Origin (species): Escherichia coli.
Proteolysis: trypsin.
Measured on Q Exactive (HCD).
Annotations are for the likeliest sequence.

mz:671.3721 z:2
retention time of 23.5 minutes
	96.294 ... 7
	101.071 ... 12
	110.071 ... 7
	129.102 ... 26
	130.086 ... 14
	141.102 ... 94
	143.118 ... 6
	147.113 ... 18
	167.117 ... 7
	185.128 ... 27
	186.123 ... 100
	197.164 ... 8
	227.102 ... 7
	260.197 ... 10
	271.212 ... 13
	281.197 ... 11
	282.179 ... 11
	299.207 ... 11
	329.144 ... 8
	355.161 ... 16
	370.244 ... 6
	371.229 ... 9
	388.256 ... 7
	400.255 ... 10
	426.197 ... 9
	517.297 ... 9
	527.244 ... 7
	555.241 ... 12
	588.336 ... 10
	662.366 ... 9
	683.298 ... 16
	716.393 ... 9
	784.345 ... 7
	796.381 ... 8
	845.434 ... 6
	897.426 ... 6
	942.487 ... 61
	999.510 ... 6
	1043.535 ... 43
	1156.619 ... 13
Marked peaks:
y1 147.11
y2 260.20
y3 388.26
y4 517.30
y5 588.34
y6 716.39
y7 845.43
y8 942.49
y9 1043.54
y10 1156.62
b1 186.12
b2 299.21
b3 400.26
y1-H2O 129.10
y1-NH3 130.09
y3-H2O 370.24
y3-NH3 371.23
b2-H2O 281.20
b2-NH3 282.18
a2 271.21
parent-H2O²⁺ 662.37
internal PE 227.10
internal EQA 329.14
internal PEQ 355.16
internal PEQA 426.20
internal PEQAE 555.24
internal PEQAEQ 683.30
Q immonium 101.07
Candidate: (cam)-KLTPEQAEQIK (fairly confident, 85%); anything else (doubtful, 15%)
Mods: carbamidomethylation on the N-terminus; Error: -0.2 ppm; Matched intensity: 72%; Bonds covered: 10 of 10; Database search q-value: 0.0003; Measured neutral mass: 1340.730 Da